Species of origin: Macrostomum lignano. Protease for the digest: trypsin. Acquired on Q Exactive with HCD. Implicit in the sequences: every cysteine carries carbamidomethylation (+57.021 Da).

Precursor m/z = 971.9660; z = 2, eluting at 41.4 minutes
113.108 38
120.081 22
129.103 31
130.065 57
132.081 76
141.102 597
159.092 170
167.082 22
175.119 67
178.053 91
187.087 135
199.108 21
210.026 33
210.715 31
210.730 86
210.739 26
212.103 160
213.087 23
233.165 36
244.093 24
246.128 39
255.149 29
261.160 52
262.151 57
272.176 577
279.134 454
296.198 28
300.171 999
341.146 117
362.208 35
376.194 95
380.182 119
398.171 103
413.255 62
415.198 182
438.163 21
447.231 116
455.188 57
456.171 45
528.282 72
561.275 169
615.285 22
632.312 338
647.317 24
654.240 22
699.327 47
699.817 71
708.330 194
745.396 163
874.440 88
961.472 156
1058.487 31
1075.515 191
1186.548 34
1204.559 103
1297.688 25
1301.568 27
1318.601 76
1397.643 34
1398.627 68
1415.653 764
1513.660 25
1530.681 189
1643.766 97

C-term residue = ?
Arginine [R].

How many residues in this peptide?
It contains 17 residues.

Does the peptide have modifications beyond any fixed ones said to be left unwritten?
No reportable modification.

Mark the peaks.
y1 = 175.119; y2 = 262.151; y3 = 376.194; y4 = 447.231; y5 = 561.275; y6 = 632.312; y7 = 745.396; y8 = 874.440; y9 = 961.472; y10 = 1075.515; y11 = 1204.559; y12 = 1318.601; y13 = 1415.653; y13 2+ = 708.330; y14 = 1530.681; y15 = 1643.766; b2 = 300.171; b3 = 413.255; b4 = 528.282; y6-NH3 = 615.285; y10-NH3 = 1058.487; y11-H2O = 1186.548; y12-NH3 = 1301.568; y13-H2O = 1397.643; y13-NH3 = 1398.627; y13-H2O 2+ = 699.327; y13-NH3 2+ = 699.817; y14-NH3 = 1513.660; a2 = 272.176; int. PN = 212.103; int. DP = 213.087; int. NE = 244.093; int. PNE = 341.146; int. WLD = 415.198; int. PNEN = 455.188; int. DPNE = 456.171; Imm-W = 159.092

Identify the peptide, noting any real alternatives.
IWLDPNENSEIANANSR
Chance of being right: 99%

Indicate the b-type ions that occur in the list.
b2, b3 and b4.

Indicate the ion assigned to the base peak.
What appears at m/z 300.171 is b2, namely the first 2 residues (IW), charge 1+.